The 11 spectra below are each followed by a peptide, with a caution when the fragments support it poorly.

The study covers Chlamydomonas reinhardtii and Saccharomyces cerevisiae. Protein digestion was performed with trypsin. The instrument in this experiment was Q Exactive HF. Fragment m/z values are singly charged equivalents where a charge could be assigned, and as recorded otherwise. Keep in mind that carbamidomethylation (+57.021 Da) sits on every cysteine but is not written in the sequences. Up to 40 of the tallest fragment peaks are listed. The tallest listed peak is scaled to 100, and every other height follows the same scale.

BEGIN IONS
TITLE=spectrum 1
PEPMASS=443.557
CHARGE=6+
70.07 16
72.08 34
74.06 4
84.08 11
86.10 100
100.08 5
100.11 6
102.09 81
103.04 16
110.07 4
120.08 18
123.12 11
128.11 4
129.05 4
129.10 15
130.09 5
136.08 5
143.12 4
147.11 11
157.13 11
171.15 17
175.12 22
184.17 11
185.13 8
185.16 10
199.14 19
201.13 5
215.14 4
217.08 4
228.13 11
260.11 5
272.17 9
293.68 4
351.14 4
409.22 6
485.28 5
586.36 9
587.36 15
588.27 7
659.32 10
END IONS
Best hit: none found

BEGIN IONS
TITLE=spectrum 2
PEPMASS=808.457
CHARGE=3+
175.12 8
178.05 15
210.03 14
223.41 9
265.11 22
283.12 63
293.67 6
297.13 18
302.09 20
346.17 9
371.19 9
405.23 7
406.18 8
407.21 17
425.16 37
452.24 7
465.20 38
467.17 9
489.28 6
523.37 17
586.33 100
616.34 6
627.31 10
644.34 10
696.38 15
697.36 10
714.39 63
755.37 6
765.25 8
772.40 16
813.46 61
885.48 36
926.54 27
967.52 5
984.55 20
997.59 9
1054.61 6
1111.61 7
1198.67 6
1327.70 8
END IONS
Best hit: unassigned

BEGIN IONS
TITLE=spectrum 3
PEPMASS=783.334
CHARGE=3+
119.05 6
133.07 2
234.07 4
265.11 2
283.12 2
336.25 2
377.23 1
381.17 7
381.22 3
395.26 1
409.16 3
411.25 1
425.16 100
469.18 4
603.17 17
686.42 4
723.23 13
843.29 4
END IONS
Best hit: unassigned

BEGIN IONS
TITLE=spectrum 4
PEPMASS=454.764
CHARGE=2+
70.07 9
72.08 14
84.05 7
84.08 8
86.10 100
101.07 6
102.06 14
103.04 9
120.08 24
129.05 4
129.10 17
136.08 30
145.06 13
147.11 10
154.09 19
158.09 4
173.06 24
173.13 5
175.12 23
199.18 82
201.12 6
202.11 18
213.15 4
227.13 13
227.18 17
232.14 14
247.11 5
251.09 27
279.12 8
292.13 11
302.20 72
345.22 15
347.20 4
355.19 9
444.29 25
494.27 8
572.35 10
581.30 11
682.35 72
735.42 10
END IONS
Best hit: LITSFATR (confidence 90%)
Explained intensity: 44%
Annotation: immonium L/I (86.10); immonium F (120.08); y1-NH3 (158.09); y1 (175.12); a2 (199.18); b2 (227.18); y3 (347.20); y4 (494.27); y5 (581.30); y6 (682.35)

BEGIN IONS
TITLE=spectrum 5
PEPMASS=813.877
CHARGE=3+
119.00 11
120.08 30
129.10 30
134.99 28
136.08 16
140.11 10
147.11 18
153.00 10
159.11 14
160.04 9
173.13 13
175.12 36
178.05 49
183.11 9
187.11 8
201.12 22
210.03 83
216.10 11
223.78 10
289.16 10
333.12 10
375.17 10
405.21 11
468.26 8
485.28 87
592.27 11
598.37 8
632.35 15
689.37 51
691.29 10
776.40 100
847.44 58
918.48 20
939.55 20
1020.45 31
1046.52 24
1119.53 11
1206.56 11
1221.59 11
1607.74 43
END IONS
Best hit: unknown

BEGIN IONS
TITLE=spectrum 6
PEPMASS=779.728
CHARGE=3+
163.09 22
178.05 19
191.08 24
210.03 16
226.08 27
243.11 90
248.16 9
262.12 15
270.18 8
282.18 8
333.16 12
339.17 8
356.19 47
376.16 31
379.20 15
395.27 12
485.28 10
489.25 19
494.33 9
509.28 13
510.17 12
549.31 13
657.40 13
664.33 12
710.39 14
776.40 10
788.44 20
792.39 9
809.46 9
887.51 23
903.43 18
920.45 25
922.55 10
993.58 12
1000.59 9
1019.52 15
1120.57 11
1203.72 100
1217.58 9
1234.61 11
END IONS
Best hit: unidentified

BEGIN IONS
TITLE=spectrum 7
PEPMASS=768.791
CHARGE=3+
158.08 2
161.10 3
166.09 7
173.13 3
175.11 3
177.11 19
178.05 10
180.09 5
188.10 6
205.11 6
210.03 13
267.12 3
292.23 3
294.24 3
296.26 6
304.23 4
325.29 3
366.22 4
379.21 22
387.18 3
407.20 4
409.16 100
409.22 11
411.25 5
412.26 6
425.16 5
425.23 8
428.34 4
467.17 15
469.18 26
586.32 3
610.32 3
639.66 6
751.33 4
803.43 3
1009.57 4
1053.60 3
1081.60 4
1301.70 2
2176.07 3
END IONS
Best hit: no reliable match

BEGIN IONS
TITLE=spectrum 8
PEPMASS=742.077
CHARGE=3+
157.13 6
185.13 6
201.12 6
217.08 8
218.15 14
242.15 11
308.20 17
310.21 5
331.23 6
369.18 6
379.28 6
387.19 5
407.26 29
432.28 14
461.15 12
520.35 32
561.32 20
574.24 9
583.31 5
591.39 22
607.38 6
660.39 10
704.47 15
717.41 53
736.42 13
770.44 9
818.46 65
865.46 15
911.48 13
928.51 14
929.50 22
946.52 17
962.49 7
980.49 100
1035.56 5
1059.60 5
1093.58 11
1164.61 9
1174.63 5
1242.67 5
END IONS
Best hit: unidentified

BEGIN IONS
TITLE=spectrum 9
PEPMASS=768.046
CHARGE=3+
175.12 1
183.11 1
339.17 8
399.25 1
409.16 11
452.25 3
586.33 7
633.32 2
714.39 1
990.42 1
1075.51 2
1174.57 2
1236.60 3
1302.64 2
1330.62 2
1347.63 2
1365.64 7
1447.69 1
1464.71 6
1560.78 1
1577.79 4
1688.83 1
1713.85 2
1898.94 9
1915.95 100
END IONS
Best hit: no confident match

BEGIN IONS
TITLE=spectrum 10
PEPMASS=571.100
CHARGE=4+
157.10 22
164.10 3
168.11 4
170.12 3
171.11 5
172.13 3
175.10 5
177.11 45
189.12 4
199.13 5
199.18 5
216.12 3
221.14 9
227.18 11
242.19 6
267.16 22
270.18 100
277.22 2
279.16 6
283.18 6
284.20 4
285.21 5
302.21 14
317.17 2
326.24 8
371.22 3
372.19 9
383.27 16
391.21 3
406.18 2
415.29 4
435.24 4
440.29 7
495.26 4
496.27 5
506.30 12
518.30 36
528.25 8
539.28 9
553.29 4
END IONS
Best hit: no reliable match

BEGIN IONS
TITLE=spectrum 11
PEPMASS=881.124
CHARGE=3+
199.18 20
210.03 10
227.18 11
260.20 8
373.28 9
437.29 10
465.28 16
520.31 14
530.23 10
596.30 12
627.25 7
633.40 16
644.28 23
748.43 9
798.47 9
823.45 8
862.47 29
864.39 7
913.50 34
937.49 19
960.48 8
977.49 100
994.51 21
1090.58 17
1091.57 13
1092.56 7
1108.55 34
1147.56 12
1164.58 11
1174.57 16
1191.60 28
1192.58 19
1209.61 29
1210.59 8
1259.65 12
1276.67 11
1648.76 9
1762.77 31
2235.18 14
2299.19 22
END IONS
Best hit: unknown